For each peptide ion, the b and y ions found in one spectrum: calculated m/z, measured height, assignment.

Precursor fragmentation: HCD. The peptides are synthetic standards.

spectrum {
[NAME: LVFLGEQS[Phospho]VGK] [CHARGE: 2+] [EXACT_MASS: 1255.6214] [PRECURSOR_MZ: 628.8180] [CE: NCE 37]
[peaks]
<mz>147.11</mz><i>47</i> y1+
<mz>204.13</mz><i>16</i> y2+
<mz>213.16</mz><i>100</i> b2+
<mz>303.20</mz><i>16</i> y3+
<mz>360.23</mz><i>22</i> b3+
<mz>784.32</mz><i>32</i> y7+
<mz>897.41</mz><i>9</i> y8+
<mz>1044.48</mz><i>7</i> y9+
}

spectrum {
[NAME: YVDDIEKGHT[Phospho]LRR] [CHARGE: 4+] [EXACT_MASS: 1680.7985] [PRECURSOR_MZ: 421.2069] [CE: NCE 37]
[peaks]
<mz>166.11</mz><i>6</i> y2++
<mz>175.12</mz><i>100</i> y1+
<mz>222.66</mz><i>23</i> y3++
<mz>263.14</mz><i>22</i> b2+
<mz>397.21</mz><i>13</i> y9+++
<mz>444.30</mz><i>5</i> y3+
<mz>493.19</mz><i>5</i> b4+
<mz>652.83</mz><i>26</i> y10++
}

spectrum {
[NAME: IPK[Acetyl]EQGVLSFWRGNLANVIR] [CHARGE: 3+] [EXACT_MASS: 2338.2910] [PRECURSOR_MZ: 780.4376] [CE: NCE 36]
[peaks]
<mz>175.12</mz><i>33</i> y1+
<mz>211.14</mz><i>10</i> b2+
<mz>288.20</mz><i>3</i> y2+
<mz>381.25</mz><i>15</i> b3+
<mz>510.29</mz><i>2</i> b4+
<mz>572.35</mz><i>3</i> y5+
<mz>599.84</mz><i>1</i> y10++
<mz>673.38</mz><i>8</i> y11++
<mz>716.89</mz><i>14</i> y12++
<mz>773.44</mz><i>22</i> y13++
<mz>822.97</mz><i>5</i> y14++
<mz>851.48</mz><i>44</i> y15++
<mz>856.50</mz><i>9</i> y8+
<mz>915.51</mz><i>63</i> y16++
<mz>980.03</mz><i>100</i> y17++
<mz>1065.08</mz><i>60</i> y18++
<mz>1113.61</mz><i>20</i> y19++
}

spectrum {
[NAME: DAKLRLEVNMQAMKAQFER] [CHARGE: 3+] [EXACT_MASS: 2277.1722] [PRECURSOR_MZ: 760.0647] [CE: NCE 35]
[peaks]
<mz>175.12</mz><i>50</i> y1+
<mz>187.07</mz><i>6</i> b2+
<mz>226.12</mz><i>2</i> y3++
<mz>292.68</mz><i>2</i> b5++
<mz>304.16</mz><i>7</i> y2+
<mz>315.17</mz><i>3</i> b3+
<mz>349.22</mz><i>1</i> b6++
<mz>389.71</mz><i>19</i> y6++
<mz>413.74</mz><i>11</i> b7++
<mz>428.25</mz><i>5</i> b4+
<mz>451.23</mz><i>17</i> y3+
<mz>455.23</mz><i>9</i> y7++
<mz>463.28</mz><i>11</i> b8++
<mz>490.75</mz><i>9</i> y8++
<mz>520.30</mz><i>36</i> b9++
<mz>554.78</mz><i>5</i> y9++
<mz>579.29</mz><i>25</i> y4+
<mz>584.35</mz><i>8</i> b5+
<mz>585.82</mz><i>17</i> b10++
<mz>620.30</mz><i>7</i> y10++
<mz>649.85</mz><i>13</i> b11++
<mz>650.33</mz><i>100</i> y5+
<mz>685.37</mz><i>10</i> b12++
<mz>697.44</mz><i>3</i> b6+
<mz>726.86</mz><i>2</i> y12++
<mz>750.89</mz><i>2</i> b13++
<mz>778.42</mz><i>51</i> y6+
<mz>826.48</mz><i>16</i> b7+
<mz>850.45</mz><i>3</i> b15++
<mz>909.46</mz><i>38</i> y7+
<mz>925.55</mz><i>11</i> b8+
<mz>925.97</mz><i>2</i> y15++
<mz>980.50</mz><i>47</i> y8+
<mz>982.51</mz><i>9</i> y16++
<mz>1039.59</mz><i>23</i> b9+
<mz>1046.56</mz><i>1</i> y17++
<mz>1052.54</mz><i>1</i> b18++
<mz>1108.56</mz><i>12</i> y9+
<mz>1170.63</mz><i>9</i> b10+
<mz>1239.60</mz><i>2</i> y10+
<mz>1298.69</mz><i>3</i> b11+
<mz>1353.64</mz><i>1</i> y11+
<mz>1369.73</mz><i>2</i> b12+
}

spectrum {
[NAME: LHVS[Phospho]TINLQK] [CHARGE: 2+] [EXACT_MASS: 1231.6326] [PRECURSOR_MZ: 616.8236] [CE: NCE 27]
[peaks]
<mz>147.11</mz><i>12</i> y1+
<mz>251.15</mz><i>100</i> b2+
<mz>275.17</mz><i>10</i> y2+
<mz>350.22</mz><i>29</i> b3+
<mz>388.26</mz><i>8</i> y3+
<mz>423.20</mz><i>2</i> b7++
<mz>479.74</mz><i>3</i> b8++
<mz>502.30</mz><i>15</i> y4+
<mz>517.22</mz><i>2</i> b4+
<mz>560.28</mz><i>66</i> y9++
<mz>615.38</mz><i>6</i> y5+
<mz>618.26</mz><i>3</i> b5+
<mz>716.43</mz><i>9</i> y6+
<mz>731.35</mz><i>5</i> b6+
<mz>845.39</mz><i>16</i> b7+
<mz>883.43</mz><i>20</i> y7+
<mz>958.48</mz><i>9</i> b8+
<mz>982.50</mz><i>21</i> y8+
<mz>1086.53</mz><i>6</i> b9+
}

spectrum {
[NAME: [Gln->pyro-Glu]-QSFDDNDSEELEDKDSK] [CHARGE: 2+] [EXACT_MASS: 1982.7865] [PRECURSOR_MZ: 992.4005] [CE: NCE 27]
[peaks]
<mz>147.11</mz><i>11</i> y1+
<mz>234.14</mz><i>100</i> y2+
<mz>349.17</mz><i>41</i> y3+
<mz>461.17</mz><i>12</i> b4+
<mz>477.27</mz><i>39</i> y4+
<mz>576.19</mz><i>14</i> b5+
<mz>590.27</mz><i>11</i> y10++
<mz>592.29</mz><i>45</i> y5+
<mz>690.24</mz><i>11</i> b6+
<mz>704.81</mz><i>53</i> y12++
<mz>721.34</mz><i>37</i> y6+
<mz>762.32</mz><i>94</i> y13++
<mz>805.26</mz><i>36</i> b7+
<mz>819.83</mz><i>49</i> y14++
<mz>834.42</mz><i>35</i> y7+
<mz>892.30</mz><i>16</i> b8+
<mz>893.37</mz><i>22</i> y15++
<mz>963.46</mz><i>30</i> y8+
<mz>1092.51</mz><i>21</i> y9+
<mz>1179.54</mz><i>59</i> y10+
<mz>1294.56</mz><i>27</i> y11+
<mz>1408.61</mz><i>19</i> y12+
<mz>1750.66</mz><i>23</i> b15+
}

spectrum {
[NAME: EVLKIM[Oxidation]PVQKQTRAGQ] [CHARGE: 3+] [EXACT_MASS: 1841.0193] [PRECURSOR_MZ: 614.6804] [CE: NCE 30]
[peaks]
<mz>147.08</mz><i>61</i> y1+
<mz>229.12</mz><i>61</i> b2+
<mz>342.20</mz><i>8</i> b3+
<mz>394.72</mz><i>19</i> y7++
<mz>431.24</mz><i>8</i> y4+
<mz>458.75</mz><i>11</i> y8++
<mz>532.28</mz><i>31</i> y5+
<mz>556.81</mz><i>58</i> y10++
<mz>630.33</mz><i>47</i> y11++
<mz>660.34</mz><i>69</i> y6+
<mz>686.87</mz><i>92</i> y12++
<mz>730.42</mz><i>14</i> b6+
<mz>750.92</mz><i>100</i> y13++
<mz>788.44</mz><i>50</i> y7+
<mz>807.46</mz><i>100</i> y14++
<mz>916.50</mz><i>56</i> y8+
<mz>1112.62</mz><i>22</i> y10+
}